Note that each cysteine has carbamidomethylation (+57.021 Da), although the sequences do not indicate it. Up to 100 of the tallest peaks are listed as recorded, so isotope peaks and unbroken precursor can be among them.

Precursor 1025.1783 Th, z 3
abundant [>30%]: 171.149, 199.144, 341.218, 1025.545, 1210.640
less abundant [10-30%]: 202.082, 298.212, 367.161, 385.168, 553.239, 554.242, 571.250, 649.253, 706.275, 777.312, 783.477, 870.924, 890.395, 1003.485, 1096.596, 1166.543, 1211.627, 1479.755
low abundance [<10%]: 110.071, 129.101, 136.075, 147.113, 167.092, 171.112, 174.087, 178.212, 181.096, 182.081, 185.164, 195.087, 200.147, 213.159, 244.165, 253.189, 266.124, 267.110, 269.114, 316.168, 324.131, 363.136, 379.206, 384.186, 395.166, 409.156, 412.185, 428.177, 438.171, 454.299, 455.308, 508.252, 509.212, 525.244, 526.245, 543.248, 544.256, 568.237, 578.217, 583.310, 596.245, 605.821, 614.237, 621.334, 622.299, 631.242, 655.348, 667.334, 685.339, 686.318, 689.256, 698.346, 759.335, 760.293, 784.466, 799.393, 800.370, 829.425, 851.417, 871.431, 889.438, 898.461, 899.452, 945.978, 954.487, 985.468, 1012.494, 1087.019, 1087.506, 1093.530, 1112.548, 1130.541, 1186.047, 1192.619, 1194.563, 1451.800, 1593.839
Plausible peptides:
1. VVVLESRPTDNPTANSNLYILAGHENSY: 99%
Monoisotopic mass: 3072.5152 Da; Intensity explained: 45%; Bond coverage: 15 of 27; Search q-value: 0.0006; Measured neutral mass: 3072.513 Da; Order not shown by the fragments: L4-R7, P8-D10, P12-A14, S16-L18, H24-N26
Peak labels: imm H at 110.071, imm Y at 136.075, int(GH-28) at 167.092, a2 at 171.149, int(NS-28) at 174.087, y1 at 182.081, int(VL-28) at 185.164, int(GH) at 195.087, b2 at 199.144, b2 isotope at 200.147, int(NS) at 202.082, int(VL) at 213.159, int(AGH) at 266.124, int(HE) at 267.110, y2 at 269.114, b3 at 298.212, int(GHE) at 324.131, int(LAGH) at 379.206, int(NPTA) at 384.186, int(AGHE) at 395.166, int(PTDN) at 428.177, int(GHEN) at 438.171, b11^2 at 605.821, y5-18 at 631.242, y5 at 649.253, y6-17 at 689.256, y6 at 706.275, y7-17 at 760.293, y7 at 777.312, b7 at 783.477, b17-17^2 at 889.438, y8 at 890.395, b18-17^2 at 945.978, b18^2 at 954.487, y9-18 at 985.468, y9 at 1003.485, b10 at 1096.596, y10 at 1166.543, b11-18 at 1192.619, b11 at 1210.640, b14 at 1479.755, b15 at 1593.839

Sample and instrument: Enzymatic digestion was performed using trypsin. The measurements were made on Orbitrap Fusion Lumos.